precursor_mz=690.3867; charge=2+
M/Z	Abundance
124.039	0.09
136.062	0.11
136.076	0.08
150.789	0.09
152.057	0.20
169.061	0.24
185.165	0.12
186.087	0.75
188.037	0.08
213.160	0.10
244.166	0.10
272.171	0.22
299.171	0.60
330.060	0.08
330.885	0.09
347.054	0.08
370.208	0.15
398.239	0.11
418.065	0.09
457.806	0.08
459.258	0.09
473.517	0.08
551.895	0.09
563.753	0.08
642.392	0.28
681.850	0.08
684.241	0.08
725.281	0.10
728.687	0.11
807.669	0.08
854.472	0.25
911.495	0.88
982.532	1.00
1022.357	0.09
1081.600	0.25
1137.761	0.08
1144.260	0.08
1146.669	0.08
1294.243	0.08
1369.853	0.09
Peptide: GQLVAGPDGSLLPR
Estimated probability: 0.99
Alternative assignments: none
Modifications: none | Molecular formula: C60H102N18O19 | Theoretical neutral mass: 1378.7569 Da | Backbone bonds with an ion: 7 of 13 | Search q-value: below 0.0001 | Taxon: Chlamydomonas reinhardtii | Observed mass: 1378.759 Da | Order taken from the database: G1-Q2, P7-D8, G9-L12, P13-R14
Peak identities:
b2-NH3	169.061
internal LV-CO	185.165
b2	186.087
internal LV	213.160
y2	272.171
b3	299.171
y7-H2O++	370.208
b4	398.239
y6	642.392
y8	854.472
y9	911.495
y10	982.532
y11	1081.600

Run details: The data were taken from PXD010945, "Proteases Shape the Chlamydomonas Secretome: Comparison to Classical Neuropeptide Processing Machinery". Taxon: Chlamydomonas reinhardtii. Experimental condition: material: soluble secretome of mating gametes; extract: SDS-PAGE gel slice, tryptic digest. Digest: trypsin. Instrument for these spectra: Orbitrap Fusion.